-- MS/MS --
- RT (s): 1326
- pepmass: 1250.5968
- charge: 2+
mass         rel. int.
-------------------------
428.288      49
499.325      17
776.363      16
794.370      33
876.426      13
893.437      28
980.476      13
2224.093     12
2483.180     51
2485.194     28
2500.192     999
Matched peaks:
- 428.29: y4
- 499.33: y5 +A
- 794.37: b7
- 893.44: b8 +V
- 980.48: b9 +S
- 776.36: b7-H2O
- 2500.19: prec
Match: YNSSQTIVSNASC[Carbamidomethyl]TTNC[Carbamidomethyl]LAPIAK
Posterior probability: 60%
Other candidates: none found

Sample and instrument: The sample was digested using trypsin. MS used: timsTOF Pro.